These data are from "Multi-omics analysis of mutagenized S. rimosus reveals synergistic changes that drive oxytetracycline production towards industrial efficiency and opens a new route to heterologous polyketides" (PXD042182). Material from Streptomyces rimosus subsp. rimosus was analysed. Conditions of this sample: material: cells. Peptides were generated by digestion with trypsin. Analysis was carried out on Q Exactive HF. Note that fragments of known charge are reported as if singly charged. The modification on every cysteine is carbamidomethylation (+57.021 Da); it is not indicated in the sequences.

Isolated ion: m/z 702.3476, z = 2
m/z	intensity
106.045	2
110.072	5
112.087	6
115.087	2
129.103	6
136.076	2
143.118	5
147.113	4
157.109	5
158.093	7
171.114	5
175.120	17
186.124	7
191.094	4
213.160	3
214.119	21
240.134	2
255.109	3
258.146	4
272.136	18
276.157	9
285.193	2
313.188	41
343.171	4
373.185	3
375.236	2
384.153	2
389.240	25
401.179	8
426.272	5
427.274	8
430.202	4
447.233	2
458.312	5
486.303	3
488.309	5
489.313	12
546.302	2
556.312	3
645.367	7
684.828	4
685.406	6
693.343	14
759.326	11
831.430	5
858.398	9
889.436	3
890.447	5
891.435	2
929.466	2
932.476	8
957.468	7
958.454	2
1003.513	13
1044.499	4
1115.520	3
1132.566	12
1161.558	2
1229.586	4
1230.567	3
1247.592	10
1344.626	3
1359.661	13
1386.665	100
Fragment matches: 272.136 is b2; 175.120 is y1; 693.343 is parent-H2O^2+; 1003.513 is y11; 1132.566 is y12; 759.326 is b7; 1247.592 is y13; 858.398 is b8; 401.179 is b3; 932.476 is y10; 645.367 is y7; 158.093 is y1-NH3; 957.468 is b9; 112.087 is imm R-NH3; 157.109 is y1-H2O; 831.430 is y9; 258.146 is internal VSA; 430.202 is y5-NH3; 1229.586 is b13; 1044.499 is b10; 343.171 is y4-NH3; 1230.567 is y13-NH3; 255.109 is b2-NH3; 373.185 is a3; 546.302 is y6; 447.233 is y5; 384.153 is b3-NH3; 929.466 is a9; 240.134 is internal VSA-H2O
Hits:
1. RDEATGEVVSAGGR | firm, 99%
Modifications: none; Elemental formula: C55H94N20O23; Error: +0.4 ppm; Bonds covered: 10 of 13; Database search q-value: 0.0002; Protein match: Phosphoribosylamine--glycine ligase (purD, A0ABY3Z2V5); Location: 362-375; Measured neutral mass: 1402.681 Da